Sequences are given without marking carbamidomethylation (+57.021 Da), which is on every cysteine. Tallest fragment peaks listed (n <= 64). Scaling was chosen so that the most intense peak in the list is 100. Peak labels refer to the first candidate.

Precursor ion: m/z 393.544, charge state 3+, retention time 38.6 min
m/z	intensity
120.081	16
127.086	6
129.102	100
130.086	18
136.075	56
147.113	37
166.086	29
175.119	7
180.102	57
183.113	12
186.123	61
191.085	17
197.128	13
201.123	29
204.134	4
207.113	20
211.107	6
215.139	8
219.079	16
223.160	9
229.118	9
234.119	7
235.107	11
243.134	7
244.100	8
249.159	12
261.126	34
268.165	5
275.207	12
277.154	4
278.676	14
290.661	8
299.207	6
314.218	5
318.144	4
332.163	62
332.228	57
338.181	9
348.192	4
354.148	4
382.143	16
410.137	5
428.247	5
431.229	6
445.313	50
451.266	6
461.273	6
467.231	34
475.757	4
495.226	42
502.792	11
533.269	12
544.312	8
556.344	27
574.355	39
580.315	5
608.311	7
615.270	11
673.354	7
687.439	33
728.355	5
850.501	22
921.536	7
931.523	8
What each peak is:
175.119 y1
338.181 y2
451.266 y3
475.757 y7²⁺
533.269 y8²⁺
229.118 b2
615.270 b5
728.355 b6
211.107 b2-H2O
201.123 a2
136.075 imm. Y
Interpretation: IDRDDLIYR - 90%
Molecular formula: C51H83N15O17
Calculated monoisotopic mass: 1177.6091 Da
Share of listed intensity explained: 13%
Bonds covered: 6 of 8
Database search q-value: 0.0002
Taxon: Fervidobacterium pennivorans
Stretches of unproven order: R3-D5

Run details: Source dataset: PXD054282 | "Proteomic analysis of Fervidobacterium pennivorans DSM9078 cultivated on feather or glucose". Sample from Fervidobacterium pennivorans DSM 9078. Experimental condition: strain: DSM 9078; genome: CP003260. The sample was digested using trypsin. Instrument: Orbitrap Exploris 480.